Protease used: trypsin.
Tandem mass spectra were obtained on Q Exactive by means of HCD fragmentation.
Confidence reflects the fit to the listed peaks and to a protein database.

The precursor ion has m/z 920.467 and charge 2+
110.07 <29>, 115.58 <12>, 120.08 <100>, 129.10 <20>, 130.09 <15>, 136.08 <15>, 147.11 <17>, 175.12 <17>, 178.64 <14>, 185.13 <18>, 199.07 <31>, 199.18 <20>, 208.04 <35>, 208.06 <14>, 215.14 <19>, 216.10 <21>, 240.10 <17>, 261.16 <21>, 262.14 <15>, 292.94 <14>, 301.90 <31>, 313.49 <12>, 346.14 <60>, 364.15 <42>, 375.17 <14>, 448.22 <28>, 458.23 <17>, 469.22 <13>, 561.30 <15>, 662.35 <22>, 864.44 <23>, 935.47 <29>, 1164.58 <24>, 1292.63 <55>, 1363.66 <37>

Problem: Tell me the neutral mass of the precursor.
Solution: 1838.919 Da, i.e. (m/z − 1.00728) × 2.

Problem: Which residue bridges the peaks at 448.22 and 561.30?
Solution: Gap of 113.08 observed, consistent with residue mass 113.08 for leucine or isoleucine (L/I).

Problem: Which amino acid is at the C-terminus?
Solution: K (lysine).

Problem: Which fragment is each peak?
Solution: imm. F 120.08 | y1-H2O 129.10 | y1-NH3 130.09 | y1 147.11 | int. LA 185.13 | b2-H2O 199.07 | int. TL 215.14 | y2 262.14 | b3-H2O 346.14 | b3 364.15 | y3 448.22 | y4 561.30 | y5 662.35 | y7 864.44 | y8 935.47 | y10 1164.58 | y12 1292.63 | y13 1363.66

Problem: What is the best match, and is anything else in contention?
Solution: ESFLAGATQATTTLWDK - 90%

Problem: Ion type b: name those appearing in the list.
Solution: b3.